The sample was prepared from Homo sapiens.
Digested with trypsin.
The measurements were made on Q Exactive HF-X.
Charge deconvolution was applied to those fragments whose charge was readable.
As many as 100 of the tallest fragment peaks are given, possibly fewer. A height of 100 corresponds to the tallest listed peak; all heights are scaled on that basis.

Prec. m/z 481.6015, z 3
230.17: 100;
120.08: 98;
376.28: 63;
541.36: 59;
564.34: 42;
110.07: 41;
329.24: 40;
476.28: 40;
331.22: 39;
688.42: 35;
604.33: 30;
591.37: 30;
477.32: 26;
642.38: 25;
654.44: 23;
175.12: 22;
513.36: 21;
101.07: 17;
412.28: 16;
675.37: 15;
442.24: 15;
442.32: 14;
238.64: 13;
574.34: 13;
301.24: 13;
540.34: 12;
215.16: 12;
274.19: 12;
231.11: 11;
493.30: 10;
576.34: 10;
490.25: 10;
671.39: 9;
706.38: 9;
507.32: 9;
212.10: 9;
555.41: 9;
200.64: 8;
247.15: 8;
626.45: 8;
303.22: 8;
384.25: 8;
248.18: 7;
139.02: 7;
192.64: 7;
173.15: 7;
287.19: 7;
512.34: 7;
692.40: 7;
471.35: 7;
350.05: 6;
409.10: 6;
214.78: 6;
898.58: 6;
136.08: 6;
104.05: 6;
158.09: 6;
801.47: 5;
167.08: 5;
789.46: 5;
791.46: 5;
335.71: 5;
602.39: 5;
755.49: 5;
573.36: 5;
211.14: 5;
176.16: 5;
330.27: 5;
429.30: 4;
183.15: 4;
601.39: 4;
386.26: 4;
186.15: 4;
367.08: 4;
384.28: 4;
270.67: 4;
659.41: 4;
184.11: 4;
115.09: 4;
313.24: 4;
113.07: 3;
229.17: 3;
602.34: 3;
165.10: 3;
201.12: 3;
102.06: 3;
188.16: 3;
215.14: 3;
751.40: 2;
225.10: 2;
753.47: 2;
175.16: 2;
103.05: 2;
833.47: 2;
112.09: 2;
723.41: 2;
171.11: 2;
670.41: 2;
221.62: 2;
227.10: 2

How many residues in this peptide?
Residues: 8.

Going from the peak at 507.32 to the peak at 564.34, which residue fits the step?
Delta = 57.02; match: glycine (G) (residue mass 57.02).

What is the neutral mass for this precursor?
First m/z − 1.00728, then × 3: 1441.783 Da.

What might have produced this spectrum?
[+229.1629]-VM[+15.9949]QFQGMK[+229.1629] (prob. 99%)

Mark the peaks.
376.28 = y1; 507.32 = y2; 564.34 = y3; 692.40 = y4; 329.24 = b1; 476.28 = b2; 604.33 = b3; 751.40 = b4; 675.37 = y4-NH3; 412.28 = b2-CH4SO; 540.34 = b3-CH4SO; 301.24 = a1; 576.34 = a3; 723.41 = a4; 101.07 = immonium Q; 104.05 = immonium M; 120.08 = immonium F; 230.17 = intact tag

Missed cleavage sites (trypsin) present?
None present.

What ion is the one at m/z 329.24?
m/z 329.24 represents b1, namely the first residue (V), charge 1+.

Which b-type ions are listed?
b1, b2, b3 and b4.